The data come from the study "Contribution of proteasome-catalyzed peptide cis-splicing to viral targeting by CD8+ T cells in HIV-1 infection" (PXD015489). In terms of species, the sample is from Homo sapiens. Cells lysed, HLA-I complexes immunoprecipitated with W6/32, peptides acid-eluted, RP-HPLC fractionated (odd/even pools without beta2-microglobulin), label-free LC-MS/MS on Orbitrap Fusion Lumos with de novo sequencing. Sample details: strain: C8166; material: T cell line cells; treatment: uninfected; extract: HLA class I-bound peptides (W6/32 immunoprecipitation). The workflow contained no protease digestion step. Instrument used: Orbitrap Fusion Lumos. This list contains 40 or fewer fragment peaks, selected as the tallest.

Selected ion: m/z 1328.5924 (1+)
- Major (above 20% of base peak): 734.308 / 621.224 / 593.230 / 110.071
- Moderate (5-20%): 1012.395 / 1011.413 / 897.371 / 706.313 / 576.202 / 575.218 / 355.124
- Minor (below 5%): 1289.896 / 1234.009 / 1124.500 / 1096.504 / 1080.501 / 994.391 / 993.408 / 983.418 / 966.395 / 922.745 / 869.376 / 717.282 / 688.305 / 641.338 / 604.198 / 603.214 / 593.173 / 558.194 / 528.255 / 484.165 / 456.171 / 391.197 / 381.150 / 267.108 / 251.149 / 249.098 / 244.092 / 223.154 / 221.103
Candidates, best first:
1. [-17.0265]-QENEHIYNLW, confident
PTMs: cyclisation to pyroglutamate on the N-terminus
Molecular formula: C61H81N15O19
Calculated mass: 1327.5833 Da
Mass error: +1.4 ppm
Explained intensity: 89%
Bond coverage: 7 of 9
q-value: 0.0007
Neutral mass: 1327.585 Da
Order taken from the database: Q1-N3
Fragment assignments: [(355.124, "b3"), (484.165, "b4"), (621.224, "b5"), (734.308, "b6"), (897.371, "b7"), (1011.413, "b8"), (1124.500, "b9"), (603.214, "b5-H2O"), (604.198, "b5-NH3"), (717.282, "b6-NH3"), (993.408, "b8-H2O"), (994.391, "b8-NH3"), (456.171, "a4"), (593.230, "a5"), (706.313, "a6"), (869.376, "a7"), (983.418, "a8"), (1096.504, "a9"), (223.154, "int(HI-CO)"), (244.092, "int(EN)"), (249.098, "int(EH-H2O)"), (251.149, "int(HI)"), (267.108, "int(EH)"), (381.150, "int(NEH)"), (391.197, "int(IYN)"), (528.255, "int(HIYN)"), (110.071, "imm H")]